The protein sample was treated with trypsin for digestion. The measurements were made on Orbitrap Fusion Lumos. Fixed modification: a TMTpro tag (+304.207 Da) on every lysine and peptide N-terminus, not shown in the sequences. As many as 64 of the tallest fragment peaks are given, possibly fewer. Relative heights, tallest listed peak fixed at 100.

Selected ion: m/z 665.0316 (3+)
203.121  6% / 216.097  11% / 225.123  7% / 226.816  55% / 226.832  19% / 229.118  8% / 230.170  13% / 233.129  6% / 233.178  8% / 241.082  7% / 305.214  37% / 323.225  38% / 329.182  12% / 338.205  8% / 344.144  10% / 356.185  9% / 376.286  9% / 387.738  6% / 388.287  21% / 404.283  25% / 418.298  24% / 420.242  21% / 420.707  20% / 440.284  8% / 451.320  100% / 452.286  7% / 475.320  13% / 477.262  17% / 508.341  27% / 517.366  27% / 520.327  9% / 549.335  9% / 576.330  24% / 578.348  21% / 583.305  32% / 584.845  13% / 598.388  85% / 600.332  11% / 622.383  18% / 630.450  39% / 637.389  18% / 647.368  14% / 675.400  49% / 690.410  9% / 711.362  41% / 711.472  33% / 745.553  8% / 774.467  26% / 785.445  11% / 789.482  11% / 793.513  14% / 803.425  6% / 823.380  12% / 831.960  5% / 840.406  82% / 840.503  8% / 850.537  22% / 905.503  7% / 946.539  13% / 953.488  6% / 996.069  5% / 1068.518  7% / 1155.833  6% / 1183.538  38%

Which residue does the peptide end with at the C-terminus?
K (lysine).

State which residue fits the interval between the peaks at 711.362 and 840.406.
The residue matching the gap of 129.044 is glutamate (E), residue mass 129.043.

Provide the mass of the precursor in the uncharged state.
1992.073 Da, which is the difference m/z − 1.00728 multiplied by 3.

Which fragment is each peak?
cleaved tag = 305.21 | int. IDD = 344.14 | b1 = 420.24 | y1 = 451.32 | b2 = 583.31 | y2 = 598.39 | b3 = 711.36 | y3 = 711.47 | y4-NH3 = 793.51 | b4-NH3 = 823.38 | b4 = 840.41 | b5 = 953.49 | b6 = 1068.52 | b7 = 1183.54

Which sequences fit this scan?
#1 DYQEIDDVLFK, probability 0.99

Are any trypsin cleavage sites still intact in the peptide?
No, none.

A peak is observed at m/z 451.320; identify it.
m/z 451.320 is labelled y1, which refers to the last residue (K), charge 1+.